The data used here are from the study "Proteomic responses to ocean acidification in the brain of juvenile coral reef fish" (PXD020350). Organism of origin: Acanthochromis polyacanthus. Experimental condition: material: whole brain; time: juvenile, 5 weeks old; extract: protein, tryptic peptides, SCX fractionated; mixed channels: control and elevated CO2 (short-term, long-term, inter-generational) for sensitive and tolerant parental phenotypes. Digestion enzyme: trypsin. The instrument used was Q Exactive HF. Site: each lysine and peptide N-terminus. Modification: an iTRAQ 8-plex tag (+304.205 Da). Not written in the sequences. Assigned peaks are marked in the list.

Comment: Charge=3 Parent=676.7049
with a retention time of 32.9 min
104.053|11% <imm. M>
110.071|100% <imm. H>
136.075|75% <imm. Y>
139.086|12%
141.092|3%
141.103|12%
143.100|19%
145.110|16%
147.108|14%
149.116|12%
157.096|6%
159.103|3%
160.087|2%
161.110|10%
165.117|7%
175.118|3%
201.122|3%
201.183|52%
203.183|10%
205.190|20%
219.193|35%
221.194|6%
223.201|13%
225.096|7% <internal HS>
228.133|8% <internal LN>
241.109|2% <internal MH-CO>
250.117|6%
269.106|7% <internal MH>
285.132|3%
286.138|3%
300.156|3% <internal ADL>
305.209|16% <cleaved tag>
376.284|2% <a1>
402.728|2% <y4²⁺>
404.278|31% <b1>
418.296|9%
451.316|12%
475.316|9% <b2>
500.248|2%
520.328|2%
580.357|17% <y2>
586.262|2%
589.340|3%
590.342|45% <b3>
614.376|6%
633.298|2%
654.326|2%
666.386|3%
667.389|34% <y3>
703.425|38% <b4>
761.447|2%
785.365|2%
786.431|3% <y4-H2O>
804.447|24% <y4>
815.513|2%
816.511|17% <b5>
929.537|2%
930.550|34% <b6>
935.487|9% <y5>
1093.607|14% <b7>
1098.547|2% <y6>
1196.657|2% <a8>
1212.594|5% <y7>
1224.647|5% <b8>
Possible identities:
* VADLLNYMHSKE - 0.99
Elemental formula: C76[13C]14H146N22[15N]2O26S; Theoretical neutral mass: 2027.0971 Da; Precursor error: -2.1 ppm; Intensity explained: 62%; Cleavages seen: 10 of 11; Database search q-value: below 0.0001; Precursor neutral mass: 2027.093 Da; Residues whose order the peaks leave open: K11-E12